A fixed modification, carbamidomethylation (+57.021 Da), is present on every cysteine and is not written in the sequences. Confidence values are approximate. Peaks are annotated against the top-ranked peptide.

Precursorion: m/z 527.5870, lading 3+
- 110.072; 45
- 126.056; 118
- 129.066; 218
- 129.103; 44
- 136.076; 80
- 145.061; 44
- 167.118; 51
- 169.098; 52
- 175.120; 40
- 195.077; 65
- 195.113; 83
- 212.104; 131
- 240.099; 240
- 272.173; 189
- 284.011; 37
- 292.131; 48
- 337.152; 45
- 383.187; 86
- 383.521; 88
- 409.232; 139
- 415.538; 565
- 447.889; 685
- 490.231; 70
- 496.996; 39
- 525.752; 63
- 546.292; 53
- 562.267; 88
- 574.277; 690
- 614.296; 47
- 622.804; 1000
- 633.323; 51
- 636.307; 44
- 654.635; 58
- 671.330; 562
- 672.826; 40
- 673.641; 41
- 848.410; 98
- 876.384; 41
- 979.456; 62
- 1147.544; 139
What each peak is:
175.120	y1
272.173	y2
409.232	y3
546.292	y4
633.323	y5
848.410	y7
979.456	y8
490.231	y8^2+
525.752	y9^2+
1147.544	y10
574.277	y10^2+
622.804	y11^2+
415.538	y11^3+
671.330	y12^2+
447.889	y12^3+
240.099	b2
337.152	b3
614.296	y11-NH3^2+
212.104	a2
167.118	internal PP-CO
169.098	internal PA
195.113	internal PP
110.072	immonium H
Ranked matches:
#1 [Gln->pyro-Glu]-QQPPPAMSQSHHPR: 0.99
PTMs: cyclisation to pyroglutamate on the N-terminus; Formula: C67H101N23O20S; Calculated monoisotopic mass: 1579.7314 Da; Bonds covered: 11 of 13; Protein: Mitogen-activated protein kinase kinase kinase 13 (MAP3K13, O43283); Taxon: Homo sapiens; Measured neutral mass: 1579.739 Da; Residues the ladder does not order: Q1-Q2, S8-Q9

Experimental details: Species of origin: Homo sapiens. Dissociation method: HCD.